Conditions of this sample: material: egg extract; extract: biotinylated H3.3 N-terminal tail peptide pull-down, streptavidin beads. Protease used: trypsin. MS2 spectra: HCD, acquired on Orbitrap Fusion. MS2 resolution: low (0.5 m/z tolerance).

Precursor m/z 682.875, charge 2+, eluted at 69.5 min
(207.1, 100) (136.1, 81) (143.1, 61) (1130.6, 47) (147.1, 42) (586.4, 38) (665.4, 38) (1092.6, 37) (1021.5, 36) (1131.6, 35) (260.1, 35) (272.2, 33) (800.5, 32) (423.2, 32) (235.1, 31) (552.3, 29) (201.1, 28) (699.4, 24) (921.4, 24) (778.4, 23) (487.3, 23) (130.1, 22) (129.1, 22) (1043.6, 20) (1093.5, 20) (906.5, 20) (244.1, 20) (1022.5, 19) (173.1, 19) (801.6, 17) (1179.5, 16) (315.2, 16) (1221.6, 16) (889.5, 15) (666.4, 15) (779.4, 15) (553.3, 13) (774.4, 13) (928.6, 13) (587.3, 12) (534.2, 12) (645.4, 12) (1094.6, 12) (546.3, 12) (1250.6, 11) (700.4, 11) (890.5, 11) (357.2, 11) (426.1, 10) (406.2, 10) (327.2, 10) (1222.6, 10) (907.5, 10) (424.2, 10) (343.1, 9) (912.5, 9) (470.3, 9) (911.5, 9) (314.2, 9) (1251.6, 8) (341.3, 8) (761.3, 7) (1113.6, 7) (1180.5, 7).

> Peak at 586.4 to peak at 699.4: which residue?
With a residue mass of 113.1, leucine or isoleucine (L/I) matches the gap of 113.0.

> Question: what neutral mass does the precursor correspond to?
1363.735 Da, the result of (m/z minus 1.00728) times 2.

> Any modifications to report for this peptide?
Negative.

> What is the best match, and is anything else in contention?
AYSDQTIVNLLK (confidence 99%)

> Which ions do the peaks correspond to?
129.1 y1-H2O | 130.1 y1-NH3 | 136.1 immonium Y | 147.1 y1 | 207.1 a2 | 235.1 b2 | 260.1 y2 | 341.3 y6-H2O^2+ | 470.3 y4-NH3 | 487.3 y4 | 586.4 y5 | 587.3 y5 iso1 | 699.4 y6 | 700.4 y6 iso1 | 761.3 b7-H2O | 800.5 y7 | 801.6 y7 iso1 | 911.5 y8-NH3 | 928.6 y8 | 1043.6 y9 | 1113.6 y10-NH3 | 1130.6 y10 | 1131.6 y10 iso1